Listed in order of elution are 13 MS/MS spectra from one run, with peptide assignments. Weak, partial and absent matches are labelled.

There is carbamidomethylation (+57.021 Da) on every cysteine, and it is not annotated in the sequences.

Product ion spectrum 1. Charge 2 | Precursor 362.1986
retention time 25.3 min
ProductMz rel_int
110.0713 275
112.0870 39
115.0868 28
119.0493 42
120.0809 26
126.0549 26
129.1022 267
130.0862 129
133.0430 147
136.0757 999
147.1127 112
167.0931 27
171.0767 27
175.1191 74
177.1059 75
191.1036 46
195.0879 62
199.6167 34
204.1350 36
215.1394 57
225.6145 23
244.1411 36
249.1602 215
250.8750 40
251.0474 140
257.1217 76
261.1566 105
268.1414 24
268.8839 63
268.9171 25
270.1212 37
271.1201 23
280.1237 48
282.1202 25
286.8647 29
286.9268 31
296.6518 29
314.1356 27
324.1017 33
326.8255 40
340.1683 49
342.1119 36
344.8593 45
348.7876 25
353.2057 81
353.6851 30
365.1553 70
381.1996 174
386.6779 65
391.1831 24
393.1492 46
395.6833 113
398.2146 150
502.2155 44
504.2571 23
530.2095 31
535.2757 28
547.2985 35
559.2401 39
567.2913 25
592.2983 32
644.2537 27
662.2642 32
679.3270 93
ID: not identified
Seems to contain ions of: YIESGHHGGK, 3+, precursor 362.18. Ions: y1 147.11, y2 204.14, y3 261.16, y4 398.21, y5 535.28, y6 592.30, y7 679.33

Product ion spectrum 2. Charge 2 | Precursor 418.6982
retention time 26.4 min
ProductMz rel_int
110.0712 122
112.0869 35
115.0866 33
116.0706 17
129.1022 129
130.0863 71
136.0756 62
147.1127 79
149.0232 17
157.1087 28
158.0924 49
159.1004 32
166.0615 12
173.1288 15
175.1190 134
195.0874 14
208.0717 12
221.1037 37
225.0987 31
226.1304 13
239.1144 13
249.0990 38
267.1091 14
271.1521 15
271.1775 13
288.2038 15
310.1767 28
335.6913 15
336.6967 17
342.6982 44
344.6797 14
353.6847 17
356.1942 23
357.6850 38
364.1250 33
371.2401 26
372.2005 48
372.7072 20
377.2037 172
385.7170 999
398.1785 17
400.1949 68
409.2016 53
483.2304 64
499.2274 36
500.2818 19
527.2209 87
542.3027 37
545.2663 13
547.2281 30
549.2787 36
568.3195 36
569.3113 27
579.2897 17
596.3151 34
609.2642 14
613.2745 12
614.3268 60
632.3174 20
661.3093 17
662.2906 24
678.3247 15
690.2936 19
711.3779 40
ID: not identified

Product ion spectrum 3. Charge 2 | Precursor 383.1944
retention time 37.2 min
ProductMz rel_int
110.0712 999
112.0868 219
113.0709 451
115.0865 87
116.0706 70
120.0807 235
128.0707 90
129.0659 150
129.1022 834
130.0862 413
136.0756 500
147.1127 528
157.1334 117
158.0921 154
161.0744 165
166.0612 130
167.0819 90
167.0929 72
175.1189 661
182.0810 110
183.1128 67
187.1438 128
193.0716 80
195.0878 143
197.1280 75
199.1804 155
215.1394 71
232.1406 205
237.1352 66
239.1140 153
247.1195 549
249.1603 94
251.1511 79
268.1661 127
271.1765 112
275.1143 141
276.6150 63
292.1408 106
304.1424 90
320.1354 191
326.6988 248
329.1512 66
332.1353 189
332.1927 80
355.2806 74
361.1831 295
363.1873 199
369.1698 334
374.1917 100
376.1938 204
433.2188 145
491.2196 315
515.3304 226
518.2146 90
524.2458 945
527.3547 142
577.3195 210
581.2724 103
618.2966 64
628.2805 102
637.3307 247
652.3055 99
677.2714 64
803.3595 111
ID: none found

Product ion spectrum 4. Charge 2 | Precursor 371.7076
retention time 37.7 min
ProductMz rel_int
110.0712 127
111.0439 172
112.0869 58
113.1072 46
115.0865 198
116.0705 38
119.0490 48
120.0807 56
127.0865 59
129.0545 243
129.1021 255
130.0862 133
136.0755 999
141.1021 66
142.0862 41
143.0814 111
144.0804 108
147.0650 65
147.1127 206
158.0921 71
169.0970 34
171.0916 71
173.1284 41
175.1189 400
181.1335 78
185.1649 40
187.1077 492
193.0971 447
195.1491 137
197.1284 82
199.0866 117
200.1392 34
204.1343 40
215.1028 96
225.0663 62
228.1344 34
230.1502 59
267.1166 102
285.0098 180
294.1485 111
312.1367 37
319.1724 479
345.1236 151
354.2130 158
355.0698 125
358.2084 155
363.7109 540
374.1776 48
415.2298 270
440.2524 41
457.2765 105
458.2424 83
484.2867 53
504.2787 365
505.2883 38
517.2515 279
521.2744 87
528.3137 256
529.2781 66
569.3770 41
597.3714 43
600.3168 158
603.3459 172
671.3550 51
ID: DVIGPGGK
Match confidence: moderate
Runners-up: -
Fragment matches:
- y1-H2O, 129.10
- y1-NH3, 130.09
- y1, 147.11
- a2, 187.11
- y2, 204.13
- b2, 215.10
- y4, 358.21
- y5, 415.23
- b6-H2O, 521.27
- y6, 528.31

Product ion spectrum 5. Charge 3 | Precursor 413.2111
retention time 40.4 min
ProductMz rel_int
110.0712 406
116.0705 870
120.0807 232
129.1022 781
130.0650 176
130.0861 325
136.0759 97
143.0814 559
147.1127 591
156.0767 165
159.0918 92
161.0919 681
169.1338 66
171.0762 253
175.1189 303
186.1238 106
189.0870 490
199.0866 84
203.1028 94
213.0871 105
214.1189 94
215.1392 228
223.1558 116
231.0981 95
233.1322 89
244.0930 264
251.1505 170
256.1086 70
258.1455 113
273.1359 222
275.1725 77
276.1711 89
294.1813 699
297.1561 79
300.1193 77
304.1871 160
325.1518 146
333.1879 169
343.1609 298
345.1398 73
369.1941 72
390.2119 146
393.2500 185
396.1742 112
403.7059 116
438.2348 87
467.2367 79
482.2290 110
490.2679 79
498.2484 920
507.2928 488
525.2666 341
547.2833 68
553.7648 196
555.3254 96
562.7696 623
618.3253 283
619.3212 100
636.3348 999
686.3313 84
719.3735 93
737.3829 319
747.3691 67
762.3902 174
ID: LESEGDRLYR
Match confidence: strong
Runners-up: -
Calculated monoisotopic mass: 1236.6099 Da; Intensity explained: 18%; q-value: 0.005; Protein: DUF47 family protein (GQ588_03025, A0A857DHC0); Protein positions: 148-157; Species: Dehalobacter restrictus
Fragment matches:
- immonium Y, 136.08
- y1, 175.12
- a2, 215.14
- y4²⁺, 304.19
- y6²⁺, 390.21
- y8²⁺, 498.25
- y9-H2O²⁺, 553.76
- y9²⁺, 562.77
- y6-NH3, 762.39

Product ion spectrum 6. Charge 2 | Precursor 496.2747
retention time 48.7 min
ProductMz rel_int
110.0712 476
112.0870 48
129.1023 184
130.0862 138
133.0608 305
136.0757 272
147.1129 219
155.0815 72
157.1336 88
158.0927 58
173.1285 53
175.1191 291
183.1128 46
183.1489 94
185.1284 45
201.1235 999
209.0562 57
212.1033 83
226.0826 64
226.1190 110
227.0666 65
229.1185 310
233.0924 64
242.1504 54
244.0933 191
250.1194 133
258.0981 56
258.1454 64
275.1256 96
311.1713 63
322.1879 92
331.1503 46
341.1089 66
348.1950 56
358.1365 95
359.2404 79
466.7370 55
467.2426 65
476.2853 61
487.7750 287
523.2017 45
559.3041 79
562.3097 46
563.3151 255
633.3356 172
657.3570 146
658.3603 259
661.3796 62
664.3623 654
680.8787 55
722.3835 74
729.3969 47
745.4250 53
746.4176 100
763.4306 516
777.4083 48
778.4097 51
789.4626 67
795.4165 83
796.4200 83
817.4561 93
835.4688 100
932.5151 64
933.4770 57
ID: DIVTSTSIR
Match confidence: strong
Runners-up: -
Calculated monoisotopic mass: 990.5346 Da; Intensity explained: 36%; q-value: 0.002; Protein: Dihydroxy-acid dehydratase (ilvD, A0A857DJ01); Protein positions: 247-255; Species: Dehalobacter restrictus
Fragment matches:
- immonium R-NH3, 112.09
- y1-NH3, 158.09
- y1, 175.12
- a2, 201.12
- b2, 229.12
- y4, 476.29
- y5, 563.32
- y6, 664.36
- y7-H2O, 745.43
- y7, 763.43

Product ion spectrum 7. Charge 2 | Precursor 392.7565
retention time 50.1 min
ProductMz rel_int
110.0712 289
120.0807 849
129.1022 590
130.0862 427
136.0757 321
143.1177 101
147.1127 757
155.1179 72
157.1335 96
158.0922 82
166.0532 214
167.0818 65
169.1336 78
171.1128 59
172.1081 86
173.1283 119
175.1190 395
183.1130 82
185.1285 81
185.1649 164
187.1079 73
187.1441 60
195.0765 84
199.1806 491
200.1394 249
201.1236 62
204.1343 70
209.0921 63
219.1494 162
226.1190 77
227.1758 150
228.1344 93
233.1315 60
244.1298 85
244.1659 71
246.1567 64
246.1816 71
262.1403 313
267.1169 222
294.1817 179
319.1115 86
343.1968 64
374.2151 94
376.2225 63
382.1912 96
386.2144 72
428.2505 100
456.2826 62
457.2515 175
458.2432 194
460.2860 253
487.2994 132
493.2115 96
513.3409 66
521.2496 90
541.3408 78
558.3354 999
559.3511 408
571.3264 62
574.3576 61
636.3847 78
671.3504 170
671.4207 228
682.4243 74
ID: LLAIQAR
Match confidence: strong
Runners-up: -
Calculated monoisotopic mass: 783.4967 Da; Intensity explained: 23%; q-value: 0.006; Protein: Cobyrinate a,c-diamide synthase (cbiA, A0A857DJ70); Protein positions: 210-216; Species: Dehalobacter restrictus
Fragment matches:
- y1-NH3, 158.09
- y1, 175.12
- a2, 199.18
- b2, 227.18
- y2, 246.16
- y3, 374.22
- y4, 487.30
- y5, 558.34
- y6, 671.42

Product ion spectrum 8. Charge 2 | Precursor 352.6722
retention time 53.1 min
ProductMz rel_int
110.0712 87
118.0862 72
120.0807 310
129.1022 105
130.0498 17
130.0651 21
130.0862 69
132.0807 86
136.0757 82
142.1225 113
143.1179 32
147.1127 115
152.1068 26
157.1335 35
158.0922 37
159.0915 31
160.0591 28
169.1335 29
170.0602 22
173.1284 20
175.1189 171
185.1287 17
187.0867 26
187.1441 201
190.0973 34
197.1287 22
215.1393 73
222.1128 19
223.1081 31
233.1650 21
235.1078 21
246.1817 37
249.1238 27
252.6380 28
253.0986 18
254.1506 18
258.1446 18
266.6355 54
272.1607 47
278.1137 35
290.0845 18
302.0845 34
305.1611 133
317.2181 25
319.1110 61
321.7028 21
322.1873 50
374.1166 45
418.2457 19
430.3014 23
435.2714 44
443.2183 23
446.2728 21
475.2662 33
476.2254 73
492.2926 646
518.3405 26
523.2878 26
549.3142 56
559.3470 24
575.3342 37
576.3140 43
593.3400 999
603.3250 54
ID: no confident match

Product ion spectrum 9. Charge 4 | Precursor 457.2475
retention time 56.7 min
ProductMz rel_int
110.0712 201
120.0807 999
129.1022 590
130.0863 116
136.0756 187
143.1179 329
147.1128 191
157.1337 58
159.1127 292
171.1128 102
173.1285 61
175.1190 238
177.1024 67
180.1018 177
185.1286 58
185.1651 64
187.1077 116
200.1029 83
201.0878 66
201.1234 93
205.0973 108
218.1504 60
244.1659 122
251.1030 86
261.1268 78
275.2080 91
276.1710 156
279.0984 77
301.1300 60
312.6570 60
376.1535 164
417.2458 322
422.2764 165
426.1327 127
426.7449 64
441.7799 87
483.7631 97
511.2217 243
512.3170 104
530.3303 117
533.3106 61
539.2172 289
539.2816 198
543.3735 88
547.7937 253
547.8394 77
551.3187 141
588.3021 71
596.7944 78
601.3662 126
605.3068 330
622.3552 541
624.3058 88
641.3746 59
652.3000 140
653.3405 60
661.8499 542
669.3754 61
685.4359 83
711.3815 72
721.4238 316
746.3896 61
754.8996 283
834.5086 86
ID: FGISVLDQNGHDLVRR
Match confidence: very strong
Runners-up: -
Calculated monoisotopic mass: 1824.9595 Da; Intensity explained: 36%; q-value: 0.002; Protein: Flavin reductase (GQ588_09340, A0A857DJ42); Protein positions: 130-145; Species: Dehalobacter restrictus
Fragment matches:
- immonium H, 110.07
- immonium F, 120.08
- y1, 175.12
- a2, 177.10
- b2, 205.10
- y7²⁺, 426.74
- y8²⁺, 483.76
- y9-NH3²⁺, 539.28
- y4, 543.37
- y9²⁺, 547.79
- y10-NH3²⁺, 596.79
- y10²⁺, 605.31
- y5-NH3, 641.37
- y11-NH3²⁺, 653.34
- y11²⁺, 661.85
- y12²⁺, 711.38
- y13-NH3²⁺, 746.39
- y13²⁺, 754.90
Probably co-isolated: LM(ox)DYIVAEFKK, 3+, precursor 458.24. Ions: y1 147.11, b2 261.13, y2 275.21, b3 376.15, y3 422.28, b4 539.22, y4 551.32, y5 622.36, b5 652.30, y6 721.42, y7 834.51

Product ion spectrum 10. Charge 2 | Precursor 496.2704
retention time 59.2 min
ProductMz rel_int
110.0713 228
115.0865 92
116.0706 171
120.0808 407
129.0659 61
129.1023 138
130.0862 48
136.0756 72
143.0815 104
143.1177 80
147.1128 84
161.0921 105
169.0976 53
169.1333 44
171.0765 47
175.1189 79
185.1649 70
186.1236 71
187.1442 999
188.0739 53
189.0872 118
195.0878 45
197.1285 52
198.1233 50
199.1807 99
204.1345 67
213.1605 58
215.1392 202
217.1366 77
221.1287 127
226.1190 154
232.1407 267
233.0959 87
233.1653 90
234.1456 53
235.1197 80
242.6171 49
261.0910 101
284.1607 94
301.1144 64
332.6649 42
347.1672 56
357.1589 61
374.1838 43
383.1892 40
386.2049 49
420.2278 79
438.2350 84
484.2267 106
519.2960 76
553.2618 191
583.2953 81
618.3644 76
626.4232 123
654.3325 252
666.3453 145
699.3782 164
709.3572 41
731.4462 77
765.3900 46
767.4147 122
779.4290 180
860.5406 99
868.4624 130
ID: MEIVVCIK
Match confidence: strong
Runners-up: -
Calculated monoisotopic mass: 990.5242 Da; Intensity explained: 10%; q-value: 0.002; Protein: Electron transfer flavoprotein small subunit (GQ588_09505, A0A857DJG6); Protein positions: 1-8; Species: Dehalobacter restrictus
Fragment matches:
- y1-H2O, 129.10
- y1-NH3, 130.09
- y1, 147.11
- a2, 233.10
- b2, 261.09
- y3, 420.23
- y4, 519.30
- y5, 618.36
- y6, 731.45
Probably co-isolated: STIFPQMIGHTIAVHDGR, 4+, precursor 495.76. Ions: y1 175.12, b2 189.09, y2 232.14, y3 347.17, y4 484.23, y5 583.30, y6 654.33, y7 767.41, y8 868.46

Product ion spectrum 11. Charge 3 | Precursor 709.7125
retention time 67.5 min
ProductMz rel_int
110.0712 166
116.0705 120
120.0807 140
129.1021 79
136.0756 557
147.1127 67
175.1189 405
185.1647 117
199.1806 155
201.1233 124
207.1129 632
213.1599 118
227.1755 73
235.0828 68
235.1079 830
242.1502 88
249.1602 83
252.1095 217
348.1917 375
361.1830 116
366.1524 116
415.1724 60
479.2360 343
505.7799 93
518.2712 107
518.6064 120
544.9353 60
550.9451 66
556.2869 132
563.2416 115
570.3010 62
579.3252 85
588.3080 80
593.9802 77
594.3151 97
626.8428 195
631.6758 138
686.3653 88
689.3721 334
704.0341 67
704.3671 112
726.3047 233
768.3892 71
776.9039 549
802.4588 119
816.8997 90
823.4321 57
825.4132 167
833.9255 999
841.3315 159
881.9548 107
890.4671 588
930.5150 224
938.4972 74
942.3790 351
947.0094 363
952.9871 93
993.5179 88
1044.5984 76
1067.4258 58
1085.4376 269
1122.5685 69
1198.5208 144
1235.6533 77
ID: AYLINHYLEQFRGTVFR
Match confidence: weak
Runners-up: AYLLNHYLEQFRGTVFR, weak
Fragment matches under the best match:
- immonium H, 110.07
- immonium F, 120.08
- immonium Y, 136.08
- y1, 175.12
- int. LI-CO, 199.18
- int. TV, 201.12
- a2, 207.11
- int. LI, 227.18
- b2, 235.11
- int. NH, 252.11
- b3, 348.19
- int. NHY, 415.17
- y8²⁺, 505.78
- y9²⁺, 570.30
- y5, 579.33
- y14³⁺, 593.98
- y14³⁺+i, 594.32
- y10²⁺, 626.84
- y15³⁺, 631.68
- precursor-NH3³⁺, 704.03
- precursor-NH3³⁺+i, 704.37
- y12-NH3²⁺, 768.39
- y12²⁺, 776.90
- y13-NH3²⁺, 825.41
- y13²⁺, 833.93
- y14-NH3²⁺, 881.95
- y14²⁺, 890.47
- y15-NH3²⁺, 938.50
- y15²⁺, 947.01
- y8-NH3, 993.52
- y9-NH3, 1122.57
- y10-NH3, 1235.65

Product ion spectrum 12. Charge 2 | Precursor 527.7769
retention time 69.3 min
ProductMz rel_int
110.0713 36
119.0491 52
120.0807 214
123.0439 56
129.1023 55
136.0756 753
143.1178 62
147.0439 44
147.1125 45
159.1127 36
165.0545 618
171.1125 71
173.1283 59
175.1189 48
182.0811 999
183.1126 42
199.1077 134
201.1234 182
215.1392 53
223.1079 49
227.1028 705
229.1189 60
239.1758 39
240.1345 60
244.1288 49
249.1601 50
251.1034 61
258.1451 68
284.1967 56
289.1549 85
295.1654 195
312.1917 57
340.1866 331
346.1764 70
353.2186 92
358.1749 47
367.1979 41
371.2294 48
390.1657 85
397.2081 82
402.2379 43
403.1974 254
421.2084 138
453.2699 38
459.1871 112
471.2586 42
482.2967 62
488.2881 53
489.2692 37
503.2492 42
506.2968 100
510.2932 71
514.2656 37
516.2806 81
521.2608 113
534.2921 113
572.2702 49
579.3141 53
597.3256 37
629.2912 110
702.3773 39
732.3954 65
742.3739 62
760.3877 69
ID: no peptide assigned

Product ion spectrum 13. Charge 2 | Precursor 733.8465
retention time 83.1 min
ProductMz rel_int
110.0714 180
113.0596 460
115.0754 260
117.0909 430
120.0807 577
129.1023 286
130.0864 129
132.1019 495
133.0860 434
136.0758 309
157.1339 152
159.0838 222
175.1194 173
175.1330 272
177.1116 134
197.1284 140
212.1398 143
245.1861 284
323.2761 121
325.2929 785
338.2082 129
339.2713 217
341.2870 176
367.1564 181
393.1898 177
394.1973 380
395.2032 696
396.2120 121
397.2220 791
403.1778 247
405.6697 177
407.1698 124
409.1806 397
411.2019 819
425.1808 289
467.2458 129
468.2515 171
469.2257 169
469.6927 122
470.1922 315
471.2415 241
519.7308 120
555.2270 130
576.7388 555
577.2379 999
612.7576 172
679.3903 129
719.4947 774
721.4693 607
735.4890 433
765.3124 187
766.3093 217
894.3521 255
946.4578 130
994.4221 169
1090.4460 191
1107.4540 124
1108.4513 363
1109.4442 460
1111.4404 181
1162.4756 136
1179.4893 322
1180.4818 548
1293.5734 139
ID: no confident match

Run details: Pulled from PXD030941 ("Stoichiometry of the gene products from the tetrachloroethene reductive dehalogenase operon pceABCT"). The analysed material came from Dehalobacter restrictus. Proteolysis: trypsin. Spectra were recorded on Orbitrap Exploris 480 using HCD fragmentation.